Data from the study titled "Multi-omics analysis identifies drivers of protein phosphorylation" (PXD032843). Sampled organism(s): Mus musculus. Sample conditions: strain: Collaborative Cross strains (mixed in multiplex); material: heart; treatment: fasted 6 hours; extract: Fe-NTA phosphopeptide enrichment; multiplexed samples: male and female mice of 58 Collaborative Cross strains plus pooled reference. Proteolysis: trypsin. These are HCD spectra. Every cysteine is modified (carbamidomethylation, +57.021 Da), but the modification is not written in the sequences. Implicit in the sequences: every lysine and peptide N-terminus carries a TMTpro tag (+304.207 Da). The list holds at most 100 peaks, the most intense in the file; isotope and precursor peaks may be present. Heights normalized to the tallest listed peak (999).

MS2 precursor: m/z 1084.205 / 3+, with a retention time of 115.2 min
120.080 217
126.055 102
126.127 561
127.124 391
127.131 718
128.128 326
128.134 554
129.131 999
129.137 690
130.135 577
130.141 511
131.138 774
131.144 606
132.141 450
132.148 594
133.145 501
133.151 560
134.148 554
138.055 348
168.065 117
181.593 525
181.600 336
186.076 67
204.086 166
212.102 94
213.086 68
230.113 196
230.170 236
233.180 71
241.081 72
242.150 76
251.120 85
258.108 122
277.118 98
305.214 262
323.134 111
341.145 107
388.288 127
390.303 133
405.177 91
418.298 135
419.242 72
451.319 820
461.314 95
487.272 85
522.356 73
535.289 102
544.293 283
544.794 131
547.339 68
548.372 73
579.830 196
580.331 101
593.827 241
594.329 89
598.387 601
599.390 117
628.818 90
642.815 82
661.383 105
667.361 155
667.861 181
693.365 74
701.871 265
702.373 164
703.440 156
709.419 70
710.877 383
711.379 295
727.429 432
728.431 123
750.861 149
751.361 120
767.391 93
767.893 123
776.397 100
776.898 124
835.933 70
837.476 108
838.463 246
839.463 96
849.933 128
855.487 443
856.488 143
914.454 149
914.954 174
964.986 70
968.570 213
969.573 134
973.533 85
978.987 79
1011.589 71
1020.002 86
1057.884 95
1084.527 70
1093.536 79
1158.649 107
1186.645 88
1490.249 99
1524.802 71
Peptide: RIEGGSS[Phospho]NVFSMFEQTQIQEFK, medium; else RIEGGS[Phospho]SNVFSMFEQTQIQEFK, very low
Neutral mass: 3249.593 Da
Ion assignments (first sequence): 120.080 = immonium F; 126.127 = tag reporter; 127.124 = tag reporter; 127.131 = tag reporter; 128.128 = tag reporter; 128.134 = tag reporter; 129.131 = tag reporter; 129.137 = tag reporter; 130.135 = tag reporter; 130.141 = tag reporter; 131.138 = tag reporter; 131.144 = tag reporter; 132.141 = tag reporter; 132.148 = tag reporter; 133.145 = tag reporter; 133.151 = tag reporter; 134.148 = tag reporter; 212.102 = int(QT-H2O); 230.113 = int(QT); 242.150 = int(QI); 258.108 = int(EQ); 277.118 = int(FE); 305.214 = whole tag; 405.177 = int(FEQ); 419.242 = y4-H2O^2; 451.319 = y1; 461.314 = b1; 487.272 = b7-H3PO4^2; 544.293 = b8-H3PO4^2; 544.794 = b8-H3PO4^2 M+1; 593.827 = b9-H3PO4^2; 594.329 = b9-H3PO4^2 M+1; 598.387 = y2; 599.390 = y2 M+1; 642.815 = b9^2; 667.361 = b10-H3PO4^2; 667.861 = b10-H3PO4^2 M+1; 703.440 = b3; 709.419 = y3-H2O; 710.877 = b11-H3PO4^2; 711.379 = b11-H3PO4^2 M+1; 727.429 = y3; 728.431 = y3 M+1; 750.861 = b11-H2O^2; 751.361 = b11-H2O^2 M+1; 776.397 = b12-H3PO4^2; 776.898 = b12-H3PO4^2 M+1; 837.476 = y4-H2O; 838.463 = y4-NH3; 839.463 = y4-NH3 M+1; 849.933 = b13-H3PO4^2; 855.487 = y4; 856.488 = y4 M+1; 914.454 = b14-H3PO4^2; 914.954 = b14-H3PO4^2 M+1; 968.570 = y5; 969.573 = y5 M+1; 973.533 = b7-H3PO4; 1186.645 = b9-H3PO4